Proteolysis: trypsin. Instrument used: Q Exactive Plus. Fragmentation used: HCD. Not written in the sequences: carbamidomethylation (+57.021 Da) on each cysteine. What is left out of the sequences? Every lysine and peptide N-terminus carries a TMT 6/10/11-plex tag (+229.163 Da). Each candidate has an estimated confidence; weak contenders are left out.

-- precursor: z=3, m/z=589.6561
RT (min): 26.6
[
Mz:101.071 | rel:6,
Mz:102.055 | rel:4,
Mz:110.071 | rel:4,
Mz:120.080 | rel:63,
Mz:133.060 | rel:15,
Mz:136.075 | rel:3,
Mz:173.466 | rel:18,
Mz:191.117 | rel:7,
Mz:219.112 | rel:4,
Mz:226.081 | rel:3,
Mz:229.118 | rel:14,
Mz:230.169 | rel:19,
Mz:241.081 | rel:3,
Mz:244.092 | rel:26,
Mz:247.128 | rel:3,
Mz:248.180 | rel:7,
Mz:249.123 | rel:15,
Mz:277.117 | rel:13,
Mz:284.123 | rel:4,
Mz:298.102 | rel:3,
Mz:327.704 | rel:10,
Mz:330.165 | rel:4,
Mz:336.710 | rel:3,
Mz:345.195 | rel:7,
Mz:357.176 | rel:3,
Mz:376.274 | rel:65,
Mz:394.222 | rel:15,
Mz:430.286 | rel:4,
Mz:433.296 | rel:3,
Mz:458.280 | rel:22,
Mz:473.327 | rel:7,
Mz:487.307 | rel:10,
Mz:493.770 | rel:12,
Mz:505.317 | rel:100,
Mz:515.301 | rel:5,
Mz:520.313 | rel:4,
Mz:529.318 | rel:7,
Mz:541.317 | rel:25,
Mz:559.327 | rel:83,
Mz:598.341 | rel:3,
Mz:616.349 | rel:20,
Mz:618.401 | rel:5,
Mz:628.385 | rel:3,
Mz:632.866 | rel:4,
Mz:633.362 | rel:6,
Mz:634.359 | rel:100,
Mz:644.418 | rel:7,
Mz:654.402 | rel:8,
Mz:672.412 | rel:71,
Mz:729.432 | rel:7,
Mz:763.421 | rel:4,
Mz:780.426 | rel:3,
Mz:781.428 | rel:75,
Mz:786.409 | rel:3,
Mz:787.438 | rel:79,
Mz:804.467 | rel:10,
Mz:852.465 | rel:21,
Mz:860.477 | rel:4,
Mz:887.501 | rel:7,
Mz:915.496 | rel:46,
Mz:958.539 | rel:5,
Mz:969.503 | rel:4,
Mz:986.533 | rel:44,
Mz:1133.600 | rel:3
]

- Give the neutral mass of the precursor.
  1765.946 Da; that is (m/z − 1.00728) times 3.

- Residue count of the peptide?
  The peptide has 11 residues.

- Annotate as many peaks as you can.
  {"101.071": "imm Q", "102.055": "imm E", "120.080": "imm F", "191.117": "int AF-CO", "219.112": "int AF", "229.118": "int ID", "230.169": "tag ion", "244.092": "int DQ", "249.123": "int FE-CO", "277.117": "int FE", "330.165": "int TID", "345.195": "b1", "357.176": "int IDQ", "376.274": "y1", "430.286": "a2", "458.280": "b2", "487.307": "y2-H2O", "505.317": "y2", "541.317": "b3-H2O", "559.327": "b3", "616.349": "y3-H2O", "634.359": "y3", "644.418": "a4", "654.402": "b4-H2O", "672.412": "b4", "763.421": "y4-H2O", "781.428": "y4", "787.438": "b5", "852.465": "y5", "887.501": "a6", "915.496": "b6", "958.539": "a7", "969.503": "b7-NH3", "986.533": "b7", "1133.600": "b8"}

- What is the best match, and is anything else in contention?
  1. DITIDQAFEEK (prob. 0.99)

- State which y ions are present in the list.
  y1, y2, y3, y4 and y5.

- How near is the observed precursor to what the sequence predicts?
  The calculated m/z equals 589.6574; accordingly, the error equals -2.2 ppm.

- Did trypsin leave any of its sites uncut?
  There are none.